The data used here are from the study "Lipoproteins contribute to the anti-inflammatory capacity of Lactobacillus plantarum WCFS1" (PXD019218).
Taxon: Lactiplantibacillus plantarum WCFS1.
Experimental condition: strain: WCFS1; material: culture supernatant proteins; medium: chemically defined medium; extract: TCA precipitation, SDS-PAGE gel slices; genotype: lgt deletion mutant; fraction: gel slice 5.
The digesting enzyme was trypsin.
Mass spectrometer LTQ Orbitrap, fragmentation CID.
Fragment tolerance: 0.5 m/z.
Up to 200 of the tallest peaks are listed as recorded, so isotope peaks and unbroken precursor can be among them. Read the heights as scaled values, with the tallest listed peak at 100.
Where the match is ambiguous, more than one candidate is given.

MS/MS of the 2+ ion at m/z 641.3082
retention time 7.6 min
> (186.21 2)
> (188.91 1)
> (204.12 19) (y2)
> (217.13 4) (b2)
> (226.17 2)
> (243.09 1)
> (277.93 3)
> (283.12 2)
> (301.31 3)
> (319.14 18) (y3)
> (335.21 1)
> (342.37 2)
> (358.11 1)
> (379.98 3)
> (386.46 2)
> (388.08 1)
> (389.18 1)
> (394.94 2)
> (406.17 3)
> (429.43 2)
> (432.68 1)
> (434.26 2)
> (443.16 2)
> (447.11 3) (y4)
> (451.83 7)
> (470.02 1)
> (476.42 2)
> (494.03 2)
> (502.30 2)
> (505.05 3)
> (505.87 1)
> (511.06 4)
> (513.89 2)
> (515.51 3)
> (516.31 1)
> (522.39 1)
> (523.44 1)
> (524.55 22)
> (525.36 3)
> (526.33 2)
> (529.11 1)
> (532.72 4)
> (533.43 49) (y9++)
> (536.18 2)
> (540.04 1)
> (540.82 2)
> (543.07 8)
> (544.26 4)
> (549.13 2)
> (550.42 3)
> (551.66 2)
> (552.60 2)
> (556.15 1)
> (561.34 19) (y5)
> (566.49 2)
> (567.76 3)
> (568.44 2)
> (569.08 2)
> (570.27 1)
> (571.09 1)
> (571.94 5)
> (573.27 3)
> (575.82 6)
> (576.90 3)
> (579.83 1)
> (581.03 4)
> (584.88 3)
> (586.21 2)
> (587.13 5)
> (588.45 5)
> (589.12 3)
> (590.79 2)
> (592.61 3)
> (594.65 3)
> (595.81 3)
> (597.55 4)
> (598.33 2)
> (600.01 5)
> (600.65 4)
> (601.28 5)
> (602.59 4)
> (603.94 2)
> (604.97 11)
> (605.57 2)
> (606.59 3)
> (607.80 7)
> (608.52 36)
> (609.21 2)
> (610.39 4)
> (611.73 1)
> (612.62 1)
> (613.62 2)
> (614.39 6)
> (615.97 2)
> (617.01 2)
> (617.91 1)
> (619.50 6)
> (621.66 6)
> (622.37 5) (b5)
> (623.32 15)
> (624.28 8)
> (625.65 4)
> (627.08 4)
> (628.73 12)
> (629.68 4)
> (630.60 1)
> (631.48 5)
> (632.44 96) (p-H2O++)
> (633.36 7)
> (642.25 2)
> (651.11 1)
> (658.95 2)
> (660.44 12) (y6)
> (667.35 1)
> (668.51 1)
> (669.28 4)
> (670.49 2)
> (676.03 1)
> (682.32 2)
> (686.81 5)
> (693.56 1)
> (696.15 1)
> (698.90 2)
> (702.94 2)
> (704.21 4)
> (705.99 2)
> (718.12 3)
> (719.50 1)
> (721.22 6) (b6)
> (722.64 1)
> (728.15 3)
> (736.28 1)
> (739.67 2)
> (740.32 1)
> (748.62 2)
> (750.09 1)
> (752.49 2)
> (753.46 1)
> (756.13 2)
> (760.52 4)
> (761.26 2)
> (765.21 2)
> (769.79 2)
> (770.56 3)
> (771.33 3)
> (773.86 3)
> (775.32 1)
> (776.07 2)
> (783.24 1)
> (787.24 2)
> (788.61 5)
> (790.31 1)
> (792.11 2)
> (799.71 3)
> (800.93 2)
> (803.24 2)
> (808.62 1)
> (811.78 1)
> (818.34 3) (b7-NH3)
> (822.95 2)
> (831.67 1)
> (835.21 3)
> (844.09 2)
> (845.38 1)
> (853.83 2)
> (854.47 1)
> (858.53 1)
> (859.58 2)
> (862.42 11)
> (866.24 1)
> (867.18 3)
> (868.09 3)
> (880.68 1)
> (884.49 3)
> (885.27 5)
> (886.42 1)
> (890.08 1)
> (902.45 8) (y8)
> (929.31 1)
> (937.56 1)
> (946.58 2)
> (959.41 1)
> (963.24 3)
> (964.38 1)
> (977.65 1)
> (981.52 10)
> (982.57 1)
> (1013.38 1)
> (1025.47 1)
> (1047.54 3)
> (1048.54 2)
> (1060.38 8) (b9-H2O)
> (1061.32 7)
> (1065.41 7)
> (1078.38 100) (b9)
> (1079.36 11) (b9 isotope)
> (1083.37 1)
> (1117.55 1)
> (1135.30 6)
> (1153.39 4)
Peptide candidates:
1. SEYNQVNKN[+0.9840]GK: confident
Monoisotopic mass: 1280.5997 Da
Precursor mass error: +1.7 ppm
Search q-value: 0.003
Species: Lactiplantibacillus plantarum
Order taken from the database: S1-E2, N4-Q5, G10-K11